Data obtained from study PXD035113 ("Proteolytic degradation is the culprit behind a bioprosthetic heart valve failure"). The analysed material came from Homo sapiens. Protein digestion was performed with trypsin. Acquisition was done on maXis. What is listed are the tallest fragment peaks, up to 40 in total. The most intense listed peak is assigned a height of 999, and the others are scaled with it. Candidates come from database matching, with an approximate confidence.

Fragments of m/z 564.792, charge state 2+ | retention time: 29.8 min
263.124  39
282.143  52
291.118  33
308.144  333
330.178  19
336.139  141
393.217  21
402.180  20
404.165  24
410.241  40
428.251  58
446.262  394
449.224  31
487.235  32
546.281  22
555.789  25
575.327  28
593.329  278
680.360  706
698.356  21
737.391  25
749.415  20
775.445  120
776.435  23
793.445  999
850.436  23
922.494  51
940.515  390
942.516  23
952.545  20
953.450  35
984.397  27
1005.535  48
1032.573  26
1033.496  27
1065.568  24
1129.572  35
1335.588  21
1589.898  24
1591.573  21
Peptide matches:
#1 [Carbamidomethyl]-MFLSFPTTK, probability 0.85
#2 M[Carbamidomethyl]FLSFPTTK, probability 0.05
Mods: carbamidomethylation on the N-terminus
Molecular formula: C53H81N11O14S
Bonds covered: 5 of 8
Order taken from the database: P6-K9
Ion assignments (first sequence): y4 446.26, y5 +F 593.33, y6 +S 680.36, y7 +L 793.45, y8 +F 940.52, b2 +[Carbamidomethyl]-MF 336.14, b3 +L 449.22, y4-H2O 428.25, y5-H2O 575.33, y7-H2O 775.45, y8-H2O 922.49, a2 308.14, precursor-H2O²⁺ 555.79